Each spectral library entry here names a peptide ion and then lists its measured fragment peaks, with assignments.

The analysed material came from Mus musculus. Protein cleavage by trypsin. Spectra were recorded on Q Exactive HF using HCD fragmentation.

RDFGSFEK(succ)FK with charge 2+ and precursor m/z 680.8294
	120.081 [100] = F immonium
	129.102 [82] = y1-H2O
	130.086 [42] = y1-NH3
	147.113 [63] = y1
	157.097 [28]
	157.109 [5]
	175.118 [15]
	181.097 [5]
	183.112 [10]
	184.097 [91]
	191.118 [6]
	201.123 [6]
	228.134 [15]
	231.149 [5]
	240.134 [5]
	272.135 [15] = b2
	276.171 [11] = y2-H2O
	294.180 [57] = y2
	330.181 [5]
	348.190 [9] = int K(succ)F-CO
	376.186 [5] = int K(succ)F
	522.293 [15] = y3
	563.255 [9] = b5
	569.260 [6]
	603.307 [5]
	622.314 [5]
	630.820 [31]
	672.318 [8] = parent-NH3 2+
	710.323 [12] = b6
	803.392 [6]
	811.374 [15] = a7
	822.341 [5] = b7-NH3
	839.367 [52] = b7
	856.393 [51]
	918.419 [9]
	967.463 [8]
	1039.491 [6]
	1067.477 [19] = b8
	1186.553 [10] = a9
	1214.547 [7] = b9
Confidence: 99%

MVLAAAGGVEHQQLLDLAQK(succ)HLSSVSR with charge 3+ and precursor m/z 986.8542
	104.053 [13] = M immonium
	110.071 [9] = H immonium
	158.100 [17]
	175.119 [12] = y1
	184.097 [8]
	185.128 [11] = int LA
	203.121 [97] = a2
	231.116 [100] = b2
	256.165 [12] = int LAA
	262.151 [11] = y2
	284.196 [9] = int VLA
	344.200 [48] = b3
	355.233 [7] = int QLL
	373.190 [12]
	393.211 [7]
	415.237 [21] = b4
	441.252 [7]
	444.227 [6]
	448.251 [11] = y4
	486.274 [13] = b5
	507.269 [7] = y8 2+
	535.282 [30] = y5
	557.311 [6] = b6
	648.367 [21] = y6
	663.362 [10] = y11 2+
	785.425 [31] = y7
	849.433 [8]
	872.461 [6] = y24 3+
	910.156 [8] = y25 3+
	1013.534 [10] = y8
	1030.548 [9] = y17 2+
	1141.595 [11] = y9
	1201.631 [16] = y21 2+
	1212.631 [10] = y10
	1237.147 [13] = y22 2+
	1272.662 [14] = y23 2+
	1308.180 [11] = y24 2+
	1325.713 [9] = y11
	1364.729 [7] = y25 2+
	1440.744 [7] = y12
Confidence: 99%

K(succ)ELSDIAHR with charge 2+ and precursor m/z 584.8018
	110.071 [16] = H immonium
	120.081 [3]
	129.102 [11]
	130.086 [4]
	136.075 [3]
	147.112 [5]
	157.097 [3]
	173.071 [3]
	175.119 [37] = y1
	183.113 [8]
	184.078 [2]
	184.097 [100]
	201.124 [13] = a1
	205.100 [3]
	209.103 [2] = int AH
	211.108 [7]
	213.123 [2]
	240.134 [3]
	272.171 [10]
	294.144 [3]
	303.177 [3]
	304.684 [5]
	312.182 [11]
	322.140 [4]
	330.166 [45] = a2
	340.150 [19] = b2-H2O
	358.160 [40] = b2
	383.215 [18] = y3
	471.243 [9] = b3
	496.299 [27] = y4
	534.793 [6]
	560.772 [3]
	566.788 [5]
	575.791 [3] = parent-H2O 2+
	611.325 [12] = y5
	698.358 [36] = y6
	794.421 [3] = y7-NH3
	811.441 [49] = y7
	922.462 [4]
	940.486 [18] = y8
Confidence: 99%

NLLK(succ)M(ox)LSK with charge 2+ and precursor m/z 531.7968
	110.072 [23]
	120.081 [59]
	121.065 [10]
	129.102 [53] = y1-H2O
	130.086 [19] = y1-NH3
	133.086 [37]
	136.076 [20]
	141.102 [9]
	147.113 [29] = y1
	155.118 [13]
	158.092 [19]
	165.091 [16]
	167.055 [14]
	173.128 [22]
	175.119 [54]
	183.113 [23]
	184.097 [36]
	186.124 [14]
	200.139 [100] = a2
	201.124 [44]
	215.114 [19]
	216.839 [15]
	216.866 [23]
	228.134 [27] = b2
	233.190 [10]
	234.145 [14] = y2
	235.108 [70]
	253.628 [9]
	263.101 [18]
	277.216 [26]
	283.177 [11]
	300.191 [9]
	314.182 [39]
	342.204 [13]
	403.233 [20]
	494.264 [11] = y4
	658.380 [10] = y5-CH4SO
	722.372 [17] = y5
	771.452 [17]
	835.460 [17] = y6
Confidence: 99%